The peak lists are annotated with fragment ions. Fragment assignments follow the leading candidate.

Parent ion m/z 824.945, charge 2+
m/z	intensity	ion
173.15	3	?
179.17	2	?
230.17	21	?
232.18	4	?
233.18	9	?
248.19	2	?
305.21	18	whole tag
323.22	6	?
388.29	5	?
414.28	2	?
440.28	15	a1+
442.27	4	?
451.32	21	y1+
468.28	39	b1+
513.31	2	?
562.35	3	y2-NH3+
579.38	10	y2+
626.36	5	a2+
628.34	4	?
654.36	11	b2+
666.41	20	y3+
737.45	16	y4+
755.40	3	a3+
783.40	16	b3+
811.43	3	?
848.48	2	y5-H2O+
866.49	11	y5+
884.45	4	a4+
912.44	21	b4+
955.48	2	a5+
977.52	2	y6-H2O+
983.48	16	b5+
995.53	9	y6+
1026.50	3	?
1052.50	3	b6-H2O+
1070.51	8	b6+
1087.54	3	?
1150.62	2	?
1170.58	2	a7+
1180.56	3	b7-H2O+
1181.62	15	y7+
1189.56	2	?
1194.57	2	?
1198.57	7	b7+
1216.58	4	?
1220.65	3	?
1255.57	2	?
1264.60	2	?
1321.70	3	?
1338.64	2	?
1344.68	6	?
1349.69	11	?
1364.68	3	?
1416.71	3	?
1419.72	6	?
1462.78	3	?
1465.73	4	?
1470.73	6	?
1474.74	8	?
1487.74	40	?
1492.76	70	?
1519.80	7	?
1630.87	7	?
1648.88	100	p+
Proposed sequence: (tmtpro)-YWEEASQK(tmtpro) - 0.99
Modifications: a TMTpro tag on the N-terminus and a TMTpro tag on K8
Formula: C63[13C]14H115N13[15N]4O22
Source protein: LIM domain only protein 7 isoform X3 (LMO7, A0A9F5IFL9)
Organism: Python bivittatus

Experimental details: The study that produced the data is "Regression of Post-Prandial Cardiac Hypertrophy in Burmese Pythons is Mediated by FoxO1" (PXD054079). The sample derives from Python bivittatus. Conditions of this sample: material: heart ventricle tissue; mixed: pooled feeding timepoints (TMT multiplex). Digestion enzyme: trypsin. Source instrument: Q Exactive HF-X. These are deconvoluted peaks, so an ion of higher charge, the precursor included, can appear at its 1+ m/z.